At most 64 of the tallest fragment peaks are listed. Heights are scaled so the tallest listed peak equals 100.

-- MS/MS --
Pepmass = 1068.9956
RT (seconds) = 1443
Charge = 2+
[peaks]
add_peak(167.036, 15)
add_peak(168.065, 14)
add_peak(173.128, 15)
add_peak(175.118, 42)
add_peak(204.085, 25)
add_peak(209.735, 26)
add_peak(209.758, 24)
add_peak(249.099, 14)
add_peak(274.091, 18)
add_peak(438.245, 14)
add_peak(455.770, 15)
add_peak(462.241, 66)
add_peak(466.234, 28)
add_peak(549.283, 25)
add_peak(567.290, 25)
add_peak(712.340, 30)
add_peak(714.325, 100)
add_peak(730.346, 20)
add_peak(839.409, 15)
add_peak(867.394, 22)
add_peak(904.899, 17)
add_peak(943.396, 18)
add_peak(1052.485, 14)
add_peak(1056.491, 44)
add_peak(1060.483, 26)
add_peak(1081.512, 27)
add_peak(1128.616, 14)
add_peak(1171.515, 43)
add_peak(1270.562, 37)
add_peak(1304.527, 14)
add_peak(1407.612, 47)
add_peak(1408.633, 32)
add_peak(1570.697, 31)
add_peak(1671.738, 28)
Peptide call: SIQHTYHVDINDHDWTR [0.99]
Elemental formula: C93H133N29O30
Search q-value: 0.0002
From protein: Semenogelin-2 (SEMG2, Q02383)
Neutral mass: 2135.977 Da
Ions assigned: y1 (175.118); y3 (462.241); y5 (714.325); y7 (943.396); y8 (1056.491); y9 (1171.515); y10 (1270.562); y11 (1407.612); y12 (1570.697); y13 (1671.738); y14++ (904.899); b4 (466.234); b5 (567.290); b6 (730.346); b7 (867.394); b9 (1081.512); b12++ (712.340); b5-H2O (549.283); a2 (173.128); a4 (438.245); a7 (839.409); parent-NH3++ (1060.483)

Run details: This one is from Homo sapiens. Sample conditions: material: seminal plasma; clinical group: healthy normozoospermic fertile. The peptides come from proteins digested with trypsin. Spectra from Q Exactive HF.